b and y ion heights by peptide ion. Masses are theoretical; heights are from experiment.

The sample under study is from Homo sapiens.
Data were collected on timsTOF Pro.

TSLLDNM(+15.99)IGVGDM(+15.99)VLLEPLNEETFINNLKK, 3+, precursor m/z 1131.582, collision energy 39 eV
moz:415.2551 relInt:92.9 label:b4+
moz:530.2820 relInt:66.3 label:b5+
moz:616.3777 relInt:33.7 label:y5+
moz:644.3250 relInt:58.2 label:b6+
moz:729.4617 relInt:41.8 label:y6+
moz:780.4250 relInt:100.0 label:y13++
moz:791.3604 relInt:38.8 label:b7+
moz:844.9464 relInt:54.1 label:y14++
moz:876.5302 relInt:21.4 label:y7+
moz:904.4445 relInt:57.1 label:b8+
moz:961.4659 relInt:39.8 label:b9+
moz:977.5778 relInt:45.9 label:y8+
moz:1007.5646 relInt:70.4 label:y17++
moz:1060.5343 relInt:35.7 label:b10+
moz:1081.0823 relInt:83.7 label:y18++
moz:1167.1064 relInt:53.1 label:y20++
moz:1216.6407 relInt:23.5 label:y21++
moz:1245.1515 relInt:28.6 label:y22++
moz:1301.6935 relInt:52.1 label:y23++
moz:1349.7059 relInt:20.4 label:y11+
moz:1375.2112 relInt:47.9 label:y24++
moz:1489.7461 relInt:50.0 label:y26++

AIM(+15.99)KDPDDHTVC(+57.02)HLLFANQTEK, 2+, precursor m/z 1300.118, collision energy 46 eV
moz:332.1638 relInt:87.6 label:b3+
moz:505.2617 relInt:12.3 label:y4+
moz:575.2858 relInt:100.0 label:b5+
moz:690.3417 relInt:54.3 label:y6+
moz:787.3655 relInt:85.2 label:b7+
moz:902.3924 relInt:61.7 label:b8+
moz:950.4942 relInt:98.8 label:y8+
moz:1039.4513 relInt:46.9 label:b9+
moz:1140.4990 relInt:50.6 label:b10+

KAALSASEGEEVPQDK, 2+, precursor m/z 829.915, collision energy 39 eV
moz:200.1394 relInt:11.0 label:b2+
moz:262.1397 relInt:35.4 label:y2+
moz:271.1765 relInt:15.3 label:b3+
moz:384.2605 relInt:40.0 label:b4+
moz:390.1983 relInt:25.2 label:y3+
moz:471.2926 relInt:18.6 label:b5+
moz:487.2511 relInt:100.0 label:y4+
moz:542.3297 relInt:21.4 label:b6+
moz:586.3195 relInt:13.7 label:y5+
moz:629.3617 relInt:12.3 label:b7+
moz:715.3621 relInt:23.3 label:y6+
moz:758.4043 relInt:12.1 label:b8+
moz:844.4047 relInt:17.3 label:y7+
moz:901.4261 relInt:14.2 label:y8+
moz:944.4683 relInt:8.8 label:b10+
moz:1030.4688 relInt:13.1 label:y9+
moz:1073.5110 relInt:15.6 label:b11+
moz:1117.5007 relInt:5.5 label:y10+
moz:1172.5793 relInt:22.2 label:b12+
moz:1188.5378 relInt:13.4 label:y11+
moz:1275.5699 relInt:11.8 label:y12+
moz:1388.6539 relInt:11.5 label:y13+
moz:1397.6907 relInt:3.0 label:b14+
moz:1459.6910 relInt:6.8 label:y14+

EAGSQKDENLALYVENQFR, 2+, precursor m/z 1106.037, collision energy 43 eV
moz:322.1874 relInt:72.7 label:y2+
moz:450.2459 relInt:37.9 label:y3+
moz:564.2889 relInt:68.2 label:y4+
moz:601.2940 relInt:75.8 label:b6+
moz:693.3315 relInt:100.0 label:y5+
moz:716.3210 relInt:75.8 label:b7+
moz:792.3999 relInt:84.9 label:y6+
moz:845.3635 relInt:65.1 label:b8+
moz:955.4632 relInt:59.1 label:y7+
moz:959.4065 relInt:63.6 label:b9+
moz:1068.5472 relInt:21.2 label:y8+
moz:1072.4906 relInt:68.2 label:b10+
moz:1139.5844 relInt:39.4 label:y9+
moz:1143.5277 relInt:48.5 label:b11+
moz:1419.6750 relInt:33.3 label:b13+
moz:1518.7434 relInt:34.8 label:b14+
moz:1610.7809 relInt:48.5 label:y13+

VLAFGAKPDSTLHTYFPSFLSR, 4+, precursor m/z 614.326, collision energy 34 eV
moz:213.1598 relInt:72.2 label:b2+
moz:262.1510 relInt:74.5 label:y2+
moz:284.1969 relInt:28.9 label:b3+
moz:353.6978 relInt:100.0 label:y6++
moz:375.2350 relInt:24.4 label:y3+
moz:522.3035 relInt:70.0 label:y4+
moz:559.3239 relInt:65.6 label:b6+
moz:609.3355 relInt:74.5 label:y5+
moz:627.8170 relInt:73.3 label:y10++
moz:669.3643 relInt:58.9 label:b13++
moz:706.3882 relInt:91.1 label:y6+
moz:778.3988 relInt:62.2 label:y13++
moz:853.4567 relInt:30.0 label:y7+
moz:884.4387 relInt:90.0 label:y15++
moz:948.4861 relInt:34.4 label:y16++
moz:966.9963 relInt:43.3 label:b18++
moz:1012.5154 relInt:67.8 label:y18++
moz:1016.5200 relInt:57.8 label:y8+
moz:1117.5676 relInt:73.3 label:y9+
moz:1254.6266 relInt:58.9 label:y10+

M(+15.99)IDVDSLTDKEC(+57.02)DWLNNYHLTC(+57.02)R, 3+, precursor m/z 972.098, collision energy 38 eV
moz:549.2814 relInt:73.9 label:y4+
moz:595.7904 relInt:15.9 label:y9++
moz:677.2811 relInt:73.9 label:b6+
moz:686.3403 relInt:71.0 label:y5+
moz:790.3651 relInt:30.4 label:b7+
moz:849.4036 relInt:36.2 label:y6+
moz:919.4028 relInt:78.3 label:b15++
moz:963.4465 relInt:100.0 label:y7+
moz:1006.4398 relInt:59.4 label:b9+
moz:1062.9650 relInt:36.2 label:y16++
moz:1077.4894 relInt:14.5 label:y8+
moz:1134.5347 relInt:53.6 label:b10+

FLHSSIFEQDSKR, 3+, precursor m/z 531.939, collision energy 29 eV
moz:286.6450 relInt:28.4 label:b5++
moz:303.2139 relInt:10.6 label:y2+
moz:390.2459 relInt:38.5 label:y3+
moz:398.2187 relInt:53.9 label:b3+
moz:416.7213 relInt:33.6 label:b7++
moz:455.2249 relInt:50.5 label:y7++
moz:485.2507 relInt:30.3 label:b4+
moz:505.2729 relInt:92.8 label:y4+
moz:545.2719 relInt:4.8 label:b9++
moz:555.2829 relInt:39.4 label:y9++
moz:572.2827 relInt:64.9 label:b5+
moz:598.7990 relInt:48.1 label:y10++
moz:633.3315 relInt:100.0 label:y5+
moz:667.3284 relInt:30.3 label:y11++
moz:685.3668 relInt:30.3 label:b6+
moz:710.3488 relInt:5.3 label:b12++
moz:723.8704 relInt:27.9 label:y12++
moz:762.3741 relInt:33.6 label:y6+
moz:832.4352 relInt:18.3 label:b7+
moz:909.4424 relInt:29.3 label:y7+
moz:961.4778 relInt:23.1 label:b8+
moz:1022.5266 relInt:11.5 label:y8+
moz:1109.5586 relInt:30.8 label:y9+
moz:1196.5906 relInt:9.6 label:y10+

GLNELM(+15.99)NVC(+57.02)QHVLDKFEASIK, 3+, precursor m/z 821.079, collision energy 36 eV
moz:285.1557 relInt:62.9 label:b3+
moz:414.1983 relInt:46.3 label:b4+
moz:418.2660 relInt:100.0 label:y4+
moz:525.7951 relInt:34.3 label:y9++
moz:527.2824 relInt:19.4 label:b5+
moz:575.3293 relInt:62.9 label:y10++
moz:694.3770 relInt:37.0 label:y6+
moz:762.8685 relInt:50.0 label:b13++
moz:787.9034 relInt:54.6 label:y13++
moz:788.3607 relInt:50.0 label:b7+
moz:820.3820 relInt:50.0 label:b14++
moz:837.4376 relInt:54.6 label:y14++
moz:887.4291 relInt:57.4 label:b8+
moz:894.4591 relInt:61.1 label:y15++
moz:937.4989 relInt:46.3 label:y8+
moz:967.9768 relInt:59.3 label:y16++
moz:1022.4850 relInt:38.0 label:b17++
moz:1024.5188 relInt:47.2 label:y17++
moz:1089.0402 relInt:10.2 label:y18++
moz:1146.0615 relInt:41.7 label:y19++

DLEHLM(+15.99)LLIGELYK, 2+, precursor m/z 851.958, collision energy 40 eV
moz:310.1761 relInt:49.0 label:y2+
moz:358.1609 relInt:31.4 label:b3+
moz:423.2602 relInt:42.8 label:y3+
moz:495.2198 relInt:66.7 label:b4+
moz:552.3028 relInt:50.9 label:y4+
moz:608.3038 relInt:100.0 label:b5+
moz:609.3243 relInt:69.2 label:y5+
moz:722.4083 relInt:64.8 label:y6+
moz:755.3392 relInt:32.1 label:b6+
moz:835.4924 relInt:13.8 label:y7+
moz:868.4233 relInt:35.8 label:b7+
moz:948.5764 relInt:31.4 label:y8+
moz:981.5074 relInt:27.1 label:b8+
moz:1094.5914 relInt:57.2 label:b9+
moz:1095.6118 relInt:35.2 label:y9+
moz:1151.6129 relInt:35.2 label:b10+
moz:1208.6959 relInt:49.7 label:y10+
moz:1280.6555 relInt:23.3 label:b11+
moz:1393.7396 relInt:6.3 label:b12+

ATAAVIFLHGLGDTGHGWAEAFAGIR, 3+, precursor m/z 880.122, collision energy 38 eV
moz:244.1292 relInt:63.4 label:b3+
moz:288.2030 relInt:84.8 label:y2+
moz:315.1663 relInt:54.4 label:b4+
moz:414.2347 relInt:58.9 label:b5+
moz:527.3188 relInt:66.1 label:b6+
moz:607.8069 relInt:65.2 label:y11++
moz:634.3671 relInt:25.9 label:y6+
moz:636.3176 relInt:75.0 label:y12++
moz:674.3872 relInt:57.1 label:b7+
moz:686.8415 relInt:100.0 label:y13++
moz:763.4097 relInt:64.3 label:y7+
moz:772.8657 relInt:42.0 label:y15++
moz:781.4097 relInt:32.2 label:b16++
moz:787.4713 relInt:82.1 label:b8+
moz:809.9205 relInt:74.1 label:b17++
moz:829.4077 relInt:31.2 label:y16++
moz:834.4468 relInt:24.1 label:y8+
moz:857.9185 relInt:66.1 label:y17++
moz:902.9601 relInt:18.8 label:b18++
moz:924.5302 relInt:19.6 label:b9+
moz:926.4479 relInt:63.4 label:y18++
moz:938.4786 relInt:45.5 label:b19++
moz:982.9899 relInt:72.3 label:y19++
moz:1002.9999 relInt:25.9 label:b20++
moz:1020.5261 relInt:56.2 label:y9+
moz:1038.5186 relInt:22.3 label:b21++
moz:1056.5242 relInt:35.7 label:y20++
moz:1077.5476 relInt:39.3 label:y10+
moz:1113.0662 relInt:78.6 label:y21++
moz:1147.5713 relInt:66.1 label:b23++
moz:1162.6003 relInt:44.7 label:y22++
moz:1198.1189 relInt:34.8 label:y23++
moz:1214.6066 relInt:60.7 label:y11+
moz:1233.6375 relInt:27.7 label:y24++

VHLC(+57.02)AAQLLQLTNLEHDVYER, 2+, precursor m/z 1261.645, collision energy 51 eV
moz:237.1346 relInt:74.7 label:b2+
moz:350.2187 relInt:41.7 label:b3+
moz:467.2249 relInt:56.1 label:y3+
moz:510.2493 relInt:43.9 label:b4+
moz:566.2933 relInt:29.7 label:y4+
moz:581.2864 relInt:83.5 label:b5+
moz:652.3235 relInt:73.6 label:b6+
moz:681.3203 relInt:91.2 label:y5+
moz:780.3821 relInt:67.0 label:b7+
moz:818.3792 relInt:69.2 label:y6+
moz:893.4662 relInt:14.3 label:b8+
moz:947.4218 relInt:28.6 label:y7+
moz:1006.5502 relInt:42.8 label:b9+
moz:1134.6089 relInt:50.5 label:b10+
moz:1174.5487 relInt:78.0 label:y9+
moz:1275.5964 relInt:100.0 label:y10+
moz:1462.7834 relInt:64.8 label:b13+

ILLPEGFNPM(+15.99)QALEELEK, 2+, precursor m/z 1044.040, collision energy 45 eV
moz:227.1754 relInt:87.5 label:b2+
moz:340.2595 relInt:59.7 label:b3+
moz:389.2395 relInt:52.8 label:y3+
moz:437.3122 relInt:81.9 label:b4+
moz:518.2820 relInt:87.5 label:y4+
moz:566.3548 relInt:15.3 label:b5+
moz:623.3763 relInt:100.0 label:b6+
moz:647.3246 relInt:58.3 label:y5+
moz:770.4447 relInt:55.6 label:b7+
moz:831.4458 relInt:31.9 label:y7+
moz:884.4876 relInt:62.5 label:b8+
moz:959.5044 relInt:51.4 label:y8+
moz:1203.5925 relInt:54.2 label:y10+
moz:1317.6355 relInt:13.9 label:y11+

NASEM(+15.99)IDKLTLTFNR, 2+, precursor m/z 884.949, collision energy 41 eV
moz:402.1619 relInt:84.7 label:b4+
moz:436.2303 relInt:75.7 label:y3+
moz:537.2780 relInt:100.0 label:y4+
moz:549.1973 relInt:87.4 label:b5+
moz:650.3621 relInt:49.6 label:y5+
moz:662.2814 relInt:39.6 label:b6+
moz:751.4097 relInt:46.9 label:y6+
moz:777.3083 relInt:39.6 label:b7+
moz:864.4938 relInt:66.7 label:y7+
moz:905.4033 relInt:67.6 label:b8+
moz:992.5887 relInt:33.3 label:y8+
moz:1018.4874 relInt:39.6 label:b9+
moz:1107.6157 relInt:56.7 label:y9+
moz:1220.6997 relInt:42.3 label:y10+
moz:1232.6191 relInt:23.4 label:b11+

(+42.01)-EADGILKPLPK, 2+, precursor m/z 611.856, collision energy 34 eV
moz:244.1656 relInt:60.0 label:y2+
moz:357.2496 relInt:20.9 label:y3+
moz:358.1245 relInt:49.1 label:b3+
moz:415.1460 relInt:62.7 label:b4+
moz:454.3024 relInt:52.7 label:y4+
moz:528.2300 relInt:30.0 label:b5+
moz:582.3973 relInt:100.0 label:y5+
moz:641.3141 relInt:9.1 label:b6+
moz:695.4814 relInt:19.1 label:y6+
moz:769.4091 relInt:20.9 label:b7+
moz:808.5655 relInt:10.0 label:y7+
moz:865.5870 relInt:48.2 label:y8+
moz:866.4618 relInt:20.0 label:b8+
moz:979.5459 relInt:45.5 label:b9+
moz:980.6139 relInt:23.6 label:y9+
moz:1051.6510 relInt:44.6 label:y10+